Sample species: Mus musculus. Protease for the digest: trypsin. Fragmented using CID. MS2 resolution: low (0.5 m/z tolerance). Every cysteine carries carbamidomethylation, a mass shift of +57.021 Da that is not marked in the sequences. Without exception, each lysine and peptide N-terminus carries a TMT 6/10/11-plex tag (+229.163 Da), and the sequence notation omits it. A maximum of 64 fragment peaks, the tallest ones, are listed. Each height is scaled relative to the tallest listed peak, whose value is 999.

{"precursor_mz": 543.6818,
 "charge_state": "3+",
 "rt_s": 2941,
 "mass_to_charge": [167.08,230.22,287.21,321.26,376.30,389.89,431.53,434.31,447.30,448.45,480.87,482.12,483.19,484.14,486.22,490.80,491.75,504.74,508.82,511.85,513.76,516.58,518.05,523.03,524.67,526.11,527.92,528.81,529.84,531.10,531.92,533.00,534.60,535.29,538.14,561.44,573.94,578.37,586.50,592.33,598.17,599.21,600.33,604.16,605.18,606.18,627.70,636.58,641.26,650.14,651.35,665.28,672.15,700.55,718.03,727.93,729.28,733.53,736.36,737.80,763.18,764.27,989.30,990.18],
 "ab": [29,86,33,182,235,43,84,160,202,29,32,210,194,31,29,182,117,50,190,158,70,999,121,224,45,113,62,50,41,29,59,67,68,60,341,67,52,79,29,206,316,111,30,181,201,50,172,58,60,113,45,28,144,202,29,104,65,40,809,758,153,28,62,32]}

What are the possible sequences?
GPVDAVQKK
Confidence in the match: 99%

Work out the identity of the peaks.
{"376.30": "y1", "733.53": "y2", "431.53": "y3^2", "480.87": "y4^2", "516.58": "y5^2", "573.94": "y6^2", "672.15": "y8^2", "287.21": "b1", "598.17": "b4", "627.70": "b8^2", "599.21": "b4 iso1"}